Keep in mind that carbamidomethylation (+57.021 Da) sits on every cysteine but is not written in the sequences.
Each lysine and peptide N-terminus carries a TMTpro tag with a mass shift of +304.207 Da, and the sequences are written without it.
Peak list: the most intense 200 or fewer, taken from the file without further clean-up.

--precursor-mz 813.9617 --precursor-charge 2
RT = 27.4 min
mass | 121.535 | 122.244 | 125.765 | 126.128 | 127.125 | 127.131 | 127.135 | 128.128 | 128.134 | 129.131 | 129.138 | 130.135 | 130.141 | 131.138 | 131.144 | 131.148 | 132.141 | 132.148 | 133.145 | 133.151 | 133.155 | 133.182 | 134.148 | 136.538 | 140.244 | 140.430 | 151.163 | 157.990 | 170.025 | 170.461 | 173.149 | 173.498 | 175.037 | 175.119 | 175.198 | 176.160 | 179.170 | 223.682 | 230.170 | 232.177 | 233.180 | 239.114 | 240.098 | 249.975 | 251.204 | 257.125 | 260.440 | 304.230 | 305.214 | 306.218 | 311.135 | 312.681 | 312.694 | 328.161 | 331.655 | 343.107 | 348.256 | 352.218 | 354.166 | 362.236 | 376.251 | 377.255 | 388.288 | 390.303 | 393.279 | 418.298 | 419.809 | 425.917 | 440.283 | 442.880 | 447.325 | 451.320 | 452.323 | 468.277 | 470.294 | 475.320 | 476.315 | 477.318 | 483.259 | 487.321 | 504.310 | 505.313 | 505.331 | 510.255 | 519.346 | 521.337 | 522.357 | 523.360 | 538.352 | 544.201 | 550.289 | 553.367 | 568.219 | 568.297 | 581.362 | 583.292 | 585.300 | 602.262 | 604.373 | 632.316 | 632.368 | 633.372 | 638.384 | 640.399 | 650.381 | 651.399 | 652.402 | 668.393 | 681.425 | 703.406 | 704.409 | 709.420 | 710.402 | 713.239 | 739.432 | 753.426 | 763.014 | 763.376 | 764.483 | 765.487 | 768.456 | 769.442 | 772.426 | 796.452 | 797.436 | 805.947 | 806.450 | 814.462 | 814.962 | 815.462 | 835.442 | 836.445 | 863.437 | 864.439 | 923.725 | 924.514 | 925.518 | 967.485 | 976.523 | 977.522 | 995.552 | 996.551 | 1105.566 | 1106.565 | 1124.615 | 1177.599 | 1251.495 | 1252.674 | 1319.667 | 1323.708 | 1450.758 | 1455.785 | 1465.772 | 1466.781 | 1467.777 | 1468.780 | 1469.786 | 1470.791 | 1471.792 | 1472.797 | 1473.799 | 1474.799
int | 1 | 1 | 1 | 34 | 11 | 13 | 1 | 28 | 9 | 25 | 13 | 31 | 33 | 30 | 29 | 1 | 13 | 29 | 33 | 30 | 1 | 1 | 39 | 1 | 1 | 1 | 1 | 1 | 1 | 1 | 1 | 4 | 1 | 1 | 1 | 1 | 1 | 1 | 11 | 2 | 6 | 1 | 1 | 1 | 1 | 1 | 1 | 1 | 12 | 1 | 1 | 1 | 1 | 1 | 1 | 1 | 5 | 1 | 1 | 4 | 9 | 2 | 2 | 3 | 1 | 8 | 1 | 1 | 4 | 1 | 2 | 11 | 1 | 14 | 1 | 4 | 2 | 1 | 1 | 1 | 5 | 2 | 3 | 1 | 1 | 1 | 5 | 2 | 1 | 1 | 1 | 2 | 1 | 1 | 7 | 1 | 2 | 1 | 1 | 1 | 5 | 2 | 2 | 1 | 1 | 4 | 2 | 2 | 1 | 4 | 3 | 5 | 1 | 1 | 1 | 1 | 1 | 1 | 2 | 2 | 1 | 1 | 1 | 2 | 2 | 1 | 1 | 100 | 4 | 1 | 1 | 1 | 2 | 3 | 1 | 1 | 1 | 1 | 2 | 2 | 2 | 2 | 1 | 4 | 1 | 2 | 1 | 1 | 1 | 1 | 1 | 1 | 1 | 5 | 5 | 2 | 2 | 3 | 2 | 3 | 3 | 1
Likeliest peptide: AQQACIEAK (prob. 0.99)
PTMs: only the fixed ones
Explained intensity: 64%
Measured neutral mass: 1625.909 Da
Order not shown by the fragments: none
Peak identities: tag reporter (134.15) | tag reporter (126.13) | tag reporter (130.14) | tag reporter (133.15) | tag reporter (130.14) | tag reporter (133.15) | tag reporter (131.14) | tag reporter (131.14) | tag reporter (132.15) | tag reporter (128.13) | tag reporter (129.13) | tag reporter (129.14) | tag reporter (132.14) | tag reporter (127.13) | tag ion (305.21) | y1 (451.32) | tag reporter (127.13) | b1 (376.25) | tag reporter (128.13) | y2 (522.36) | a1 (348.26) | b2 (504.31) | b3 (632.37) | b4 (703.41) | y3 (651.40) | y2-NH3 (505.33) | b4 isotope (704.41) | y6 isotope (996.55) | b1 isotope (377.26) | b5 (863.44) | y3 isotope (652.40) | b2 isotope (505.31) | y6 (995.55) | a2 (476.32) | b3 isotope (633.37) | y2 isotope (523.36) | y4 (764.48) | b6 (976.52) | y5 isotope (925.52) | y5 (924.51) | a3 (604.37) | y1 isotope (452.32) | b7 (1105.57) | a5 (835.44) | tag reporter (133.16) | tag ion isotope (306.22) | int(QQA) (328.16) | tag reporter (131.15) | a2 isotope (477.32) | tag reporter (127.14)

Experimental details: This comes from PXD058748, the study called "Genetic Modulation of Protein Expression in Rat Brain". Sample from Rattus norvegicus. Experimental condition: material: whole brain. Proteins were cut into peptides with trypsin. MS/MS on Orbitrap Fusion, fragmentation by HCD.